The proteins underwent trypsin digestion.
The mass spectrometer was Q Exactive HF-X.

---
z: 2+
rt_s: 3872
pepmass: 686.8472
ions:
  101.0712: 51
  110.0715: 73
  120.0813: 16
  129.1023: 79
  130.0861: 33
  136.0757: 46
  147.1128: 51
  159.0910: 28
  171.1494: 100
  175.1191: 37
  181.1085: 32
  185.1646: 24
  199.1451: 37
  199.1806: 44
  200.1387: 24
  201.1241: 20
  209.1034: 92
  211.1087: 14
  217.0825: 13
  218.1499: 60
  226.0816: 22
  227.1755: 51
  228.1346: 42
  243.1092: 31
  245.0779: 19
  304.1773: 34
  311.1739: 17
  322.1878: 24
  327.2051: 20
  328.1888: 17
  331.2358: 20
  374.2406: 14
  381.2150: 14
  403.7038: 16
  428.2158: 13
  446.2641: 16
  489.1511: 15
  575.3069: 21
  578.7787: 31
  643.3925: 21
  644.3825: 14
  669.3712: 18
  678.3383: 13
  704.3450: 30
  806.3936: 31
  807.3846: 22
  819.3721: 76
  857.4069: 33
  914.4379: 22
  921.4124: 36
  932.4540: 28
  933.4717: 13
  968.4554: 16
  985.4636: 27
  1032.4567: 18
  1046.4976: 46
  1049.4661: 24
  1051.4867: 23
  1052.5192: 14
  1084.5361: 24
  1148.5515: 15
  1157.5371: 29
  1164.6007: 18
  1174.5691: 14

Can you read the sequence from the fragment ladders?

The precursor has m/z 686.8472 and charge 2+, which gives a neutral mass of 1371.680 Da.

For the y series, read from the C-terminus and start from water plus a proton (19.018):
y1 147.1128: +128.0950 = K
y2 218.1499: +71.0371 = A
y3 331.2358: +113.0859 = L/I
y4 446.2641: +115.0283 = D
y5 575.3069: +129.0428 = E
y6 704.3450: +129.0381 = E
y7 819.3721: +115.0271 = D
y8 932.4540: +113.0819 = L/I
y9 1046.4976: +114.0436 = N
y10 1174.5691: +128.0715 = Q
MH+ - last y ion: 198.12 = a gap that could be P + T, or V + V

b series read N-terminus first; origin at a proton (1.007):
b2 199.1451: +198.1378 = maybe V + V
b3 327.2051: +128.0600 = Q

Sequence with mass gaps: [198.1378]QNLDEEDLAK. L = Leu or Ile.

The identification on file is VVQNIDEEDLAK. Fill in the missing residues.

198.1378 = VV (calculated 198.137)
The whole peptide comes to 1371.688 Da, against 1371.680 measured.

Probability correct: 90%
Peak annotations:
  171.1494 a2
  129.1023 y1-18
  819.3721 y7
  218.1499 y2
  147.1128 y1
  101.0712 Imm-Q
  1046.4976 y9
  199.1451 b2
  130.0861 y1-17
  578.7787 y10-18(2+)
  704.3450 y6
  1157.5371 y10-17
  932.4540 y8
  200.1387 y2-18
  914.4379 y8-18
  575.3069 y5
  331.2358 y3
  327.2051 b3
  201.1241 y2-17
  446.2641 y4
  489.1511 internal DEED
  1174.5691 y10
  678.3383 p-17(2+)